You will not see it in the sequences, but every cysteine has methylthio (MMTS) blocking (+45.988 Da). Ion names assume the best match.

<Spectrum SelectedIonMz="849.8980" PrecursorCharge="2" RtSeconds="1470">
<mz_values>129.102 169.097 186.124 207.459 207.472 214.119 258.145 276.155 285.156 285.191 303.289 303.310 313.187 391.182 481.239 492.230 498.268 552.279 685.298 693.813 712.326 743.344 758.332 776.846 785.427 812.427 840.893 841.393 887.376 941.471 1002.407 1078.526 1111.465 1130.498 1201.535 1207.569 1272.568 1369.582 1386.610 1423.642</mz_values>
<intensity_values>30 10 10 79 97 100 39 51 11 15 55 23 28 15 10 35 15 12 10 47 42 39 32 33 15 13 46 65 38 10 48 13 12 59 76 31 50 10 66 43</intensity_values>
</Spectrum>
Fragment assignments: 276.155 [y2+], 391.182 [y3+], 492.230 [y4+], 758.332 [y6+], 887.376 [y7+], 1002.407 [y8+], 1130.498 [y9+], 1201.535 [y10+], 1272.568 [y11+], 1386.610 [y12+], 693.813 [y12++], 743.344 [y13++], 214.119 [b3+], 313.187 [b4+], 498.268 [b6+], 812.427 [b9+], 941.471 [b10+], 1078.526 [b11+], 1207.569 [b12+], 1423.642 [b14+], 712.326 [b14++], 776.846 [b15++], 129.102 [y1-H2O+], 258.145 [y2-H2O+], 1369.582 [y12-NH3+], 685.298 [y12-NH3++], 481.239 [b6-NH3+], 552.279 [b7-NH3+], 186.124 [a3+], 285.191 [a4+], 840.893 [precursor-H2O++], 841.393 [precursor-NH3++], 285.156 [int VNA]
Best match: GGVVNAAKDEHETDEK (high, 99%)
Modified residues: none; Calculated monoisotopic mass: 1697.7857 Da; Share of listed intensity explained: 80%; Bond coverage: 13 of 15; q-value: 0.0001; Precursor neutral mass: 1697.781 Da; Stretches of unproven order: G1-V3

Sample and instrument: Sample origin: Mus musculus. Recorded for this sample: strain: TSGFP trophoblast stem cell line; material: trophoblast stem cells; genotype: Tbl1x-3xFlag overexpression; treatment: PD0325901; dose: 3 µM; extract: anti-FLAG co-immunoprecipitation of nuclear extract, on-bead digest; method: Q Exactive HF. Peptides were generated by digestion with trypsin. Frag. method: HCD.